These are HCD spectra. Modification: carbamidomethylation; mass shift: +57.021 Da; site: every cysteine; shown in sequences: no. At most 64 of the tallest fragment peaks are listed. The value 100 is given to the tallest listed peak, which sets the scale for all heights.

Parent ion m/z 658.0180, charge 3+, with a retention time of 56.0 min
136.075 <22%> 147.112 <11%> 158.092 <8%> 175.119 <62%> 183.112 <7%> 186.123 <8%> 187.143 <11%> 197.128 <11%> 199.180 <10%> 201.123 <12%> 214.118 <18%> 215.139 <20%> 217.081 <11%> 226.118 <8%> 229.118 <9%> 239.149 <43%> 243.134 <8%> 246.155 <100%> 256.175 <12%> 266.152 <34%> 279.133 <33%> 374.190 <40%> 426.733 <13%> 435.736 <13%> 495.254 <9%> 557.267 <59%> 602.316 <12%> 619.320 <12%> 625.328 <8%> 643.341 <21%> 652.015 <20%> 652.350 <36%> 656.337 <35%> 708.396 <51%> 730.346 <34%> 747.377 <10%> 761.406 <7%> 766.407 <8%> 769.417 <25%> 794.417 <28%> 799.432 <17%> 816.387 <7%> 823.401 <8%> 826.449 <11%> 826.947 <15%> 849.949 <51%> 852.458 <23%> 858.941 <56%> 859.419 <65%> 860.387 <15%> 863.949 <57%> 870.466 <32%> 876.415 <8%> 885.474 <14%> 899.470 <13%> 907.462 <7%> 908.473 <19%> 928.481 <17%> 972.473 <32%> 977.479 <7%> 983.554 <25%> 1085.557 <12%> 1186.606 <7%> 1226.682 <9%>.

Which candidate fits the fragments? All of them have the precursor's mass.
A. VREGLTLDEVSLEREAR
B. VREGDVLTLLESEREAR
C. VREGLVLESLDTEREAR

Answer: B, VREGDVLTLLESEREAR.

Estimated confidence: firm
Ions assigned: y1 175.119, y2 246.155, y4++ 266.152, y6 747.377, y6++ 374.190, y7 876.415, y8++ 495.254, y10++ 602.316, y12++ 708.396, y14++ 794.417, y15++ 858.941, b2 256.175, b5 557.267, b5++ 279.133, b6 656.337, b7 769.417, b8 870.466, b8++ 435.736, b9 983.554, b14++ 799.432, b15++ 863.949, b16++ 899.470, y1-NH3 158.092, y6-NH3 730.346, y8-NH3 972.473, y9-NH3 1085.557, y10-NH3 1186.606, y16-NH3++ 928.481, b2-NH3 239.149, b8-H2O 852.458, b8-H2O++ 426.733, precursor-H2O+++ 652.015, precursor-NH3+++ 652.350, int. LT-CO 187.143, int. LT-H2O 197.128, int. LT 215.139, int. ES 217.081, int. LE 243.134